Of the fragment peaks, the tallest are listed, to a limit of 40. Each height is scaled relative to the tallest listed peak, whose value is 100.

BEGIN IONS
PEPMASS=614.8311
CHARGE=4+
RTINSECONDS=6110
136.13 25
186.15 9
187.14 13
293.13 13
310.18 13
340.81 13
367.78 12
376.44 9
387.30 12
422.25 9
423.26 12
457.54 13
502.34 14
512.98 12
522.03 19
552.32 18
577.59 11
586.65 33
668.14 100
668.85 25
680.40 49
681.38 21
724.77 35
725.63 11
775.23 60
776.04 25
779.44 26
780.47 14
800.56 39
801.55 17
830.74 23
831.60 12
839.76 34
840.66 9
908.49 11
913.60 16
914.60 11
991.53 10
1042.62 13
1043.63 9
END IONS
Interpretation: ATHIEQVETLYEELGKIDIVR
Confidence in the match: 99%
Mods: none
Calculated mass: 2455.2959 Da
Mass error: -0.2 ppm
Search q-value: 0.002
Precursor neutral mass: 2455.295 Da
Order taken from the database: A1-H3, G15-I17, I19-R21
Ions assigned:
ion	m/z
Imm-Y	136.13
b3	310.18
b6²⁺	340.81
y3	387.30
b4	423.26
y8²⁺	457.54
y4	502.34
y9²⁺	522.03
b5	552.32
y10-H2O²⁺	577.59
y10²⁺	586.65
y11²⁺	668.14
b6	680.40
b6 13C	681.38
y12²⁺	724.77
y13²⁺	775.23
b7	779.44
b7 13C	780.47
y7	800.56
y7 13C	801.55
y14²⁺	839.76
b8	908.49
y8	913.60
y8 13C	914.60
b9-H2O	991.53
y9	1042.62
y9 13C	1043.63

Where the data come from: Peptides were generated by digestion with trypsin. The measurements used Orbitrap Fusion as the mass spectrometer and HCD for fragmentation. Fragments were measured at unit resolution, so match them within 0.5 m/z.